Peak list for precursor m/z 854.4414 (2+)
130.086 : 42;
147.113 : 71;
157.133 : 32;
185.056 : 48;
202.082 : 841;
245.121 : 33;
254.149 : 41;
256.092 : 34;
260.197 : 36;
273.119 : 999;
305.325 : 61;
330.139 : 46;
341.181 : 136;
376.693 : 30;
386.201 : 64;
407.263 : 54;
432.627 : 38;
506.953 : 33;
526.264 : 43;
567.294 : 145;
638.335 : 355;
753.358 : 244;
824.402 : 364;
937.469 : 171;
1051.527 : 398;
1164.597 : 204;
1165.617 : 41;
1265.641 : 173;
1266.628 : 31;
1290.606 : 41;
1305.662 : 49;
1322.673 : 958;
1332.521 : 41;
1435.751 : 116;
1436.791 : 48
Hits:
1) SNAIGTLNLADAC[Carbamidomethyl]FLK (confidence 0.99)
Monoisotopic mass: 1706.8662 Da
Precursor error: +1.2 ppm
Source protein: RmlD-like substrate binding domain-containing protein (BJF96_g747, A0A2J8CJV0)
Fragment annotation:
130.086,y1-17
147.113,y1
185.056,b2-17
202.082,b2
245.121,a3
256.092,b3-17
260.197,y2
273.119,b3
386.201,b4
407.263,y3
526.264,y9^2
567.294,y4
638.335,y5
753.358,y6
824.402,y7
937.469,y8
1051.527,y9
1164.597,y10
1265.641,y11
1305.662,y12-17
1322.673,y12
1435.751,y13

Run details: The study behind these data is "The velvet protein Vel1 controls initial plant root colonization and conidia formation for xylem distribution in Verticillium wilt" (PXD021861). Species sampled: Verticillium dahliae JR2. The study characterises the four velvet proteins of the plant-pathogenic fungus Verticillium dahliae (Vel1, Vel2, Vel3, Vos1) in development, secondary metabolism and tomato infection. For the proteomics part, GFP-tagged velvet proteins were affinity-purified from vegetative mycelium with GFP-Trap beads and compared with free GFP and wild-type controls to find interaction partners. Conditions of this sample: strain: JR2; material: mycelium; medium: potato dextrose medium; time: 72 h growth; extract: GFP-Trap affinity pull-down. The enzyme used for digestion was trypsin. The measurements were made on Q Exactive HF. These are deconvoluted peaks, so an ion of higher charge, the precursor included, can appear at its 1+ m/z.